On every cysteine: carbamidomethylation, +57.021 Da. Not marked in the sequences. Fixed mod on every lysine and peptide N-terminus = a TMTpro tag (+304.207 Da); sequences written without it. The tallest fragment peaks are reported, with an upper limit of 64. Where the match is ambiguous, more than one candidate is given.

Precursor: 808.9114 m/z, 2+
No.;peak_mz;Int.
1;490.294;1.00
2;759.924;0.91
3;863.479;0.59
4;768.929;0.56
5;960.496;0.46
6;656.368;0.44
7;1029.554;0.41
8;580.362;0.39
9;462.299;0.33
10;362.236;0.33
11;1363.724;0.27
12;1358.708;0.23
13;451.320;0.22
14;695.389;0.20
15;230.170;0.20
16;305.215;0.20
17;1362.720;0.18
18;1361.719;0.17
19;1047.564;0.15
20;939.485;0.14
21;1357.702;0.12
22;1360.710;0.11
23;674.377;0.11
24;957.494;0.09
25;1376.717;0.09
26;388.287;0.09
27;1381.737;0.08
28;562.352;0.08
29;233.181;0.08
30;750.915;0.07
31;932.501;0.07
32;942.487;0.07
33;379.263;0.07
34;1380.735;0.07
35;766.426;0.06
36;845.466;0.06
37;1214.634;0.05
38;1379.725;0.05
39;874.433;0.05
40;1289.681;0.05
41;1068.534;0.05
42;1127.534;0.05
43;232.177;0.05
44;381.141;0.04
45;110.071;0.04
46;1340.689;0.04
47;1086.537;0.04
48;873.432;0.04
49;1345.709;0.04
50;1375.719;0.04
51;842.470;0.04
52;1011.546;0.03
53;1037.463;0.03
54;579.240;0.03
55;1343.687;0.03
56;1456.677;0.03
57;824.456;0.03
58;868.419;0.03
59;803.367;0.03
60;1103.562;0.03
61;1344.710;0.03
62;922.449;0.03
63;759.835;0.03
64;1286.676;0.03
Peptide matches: {"GQPS[+79.9663]PADEK": "confident"}
Mods: phosphorylation on S4; Formula: C54[13C]14H112N13[15N]4O25P; Calculated mass: 1615.8104 Da; Precursor error: -1.3 ppm; Intensity explained: 57%; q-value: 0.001; Protein match: Vacuolar protein sorting-associated protein 4B (VPS4B, O75351); Protein positions: 90-98; Residues the ladder does not order: P3-S4
Interpreted peaks:
305.215 → cleaved tag
362.236 → b1
451.320 → y1
462.299 → a2
490.294 → b2
562.352 → y2-18
580.362 → y2
656.368 → b4-98
695.389 → y3
759.924 → prec-98(2+)
766.426 → y4
824.456 → b6-98
845.466 → y5-18
863.479 → y5
932.501 → y6-98
939.485 → b7-98
1029.554 → y7-98
1037.463 → b7
1068.534 → b8-98
1127.534 → y7

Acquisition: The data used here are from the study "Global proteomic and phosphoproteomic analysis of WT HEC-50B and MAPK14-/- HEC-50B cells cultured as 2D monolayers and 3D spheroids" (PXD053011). Derived from Homo sapiens. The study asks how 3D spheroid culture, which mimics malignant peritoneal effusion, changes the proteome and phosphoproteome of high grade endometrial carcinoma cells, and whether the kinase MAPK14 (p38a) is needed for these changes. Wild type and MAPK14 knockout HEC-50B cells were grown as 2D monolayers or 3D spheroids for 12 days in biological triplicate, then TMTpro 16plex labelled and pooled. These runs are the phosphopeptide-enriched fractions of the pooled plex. Recorded for this sample: strain: HEC-50B; material: cells; time: 12 days culture; extract: phosphopeptides (Fe-NTA enrichment); mixed conditions: wild type and MAPK14 knockout, 2D monolayer and 3D spheroid; fraction: 2. Enzyme: trypsin. Acquisition details: instrument Orbitrap Exploris 480, fragmentation HCD.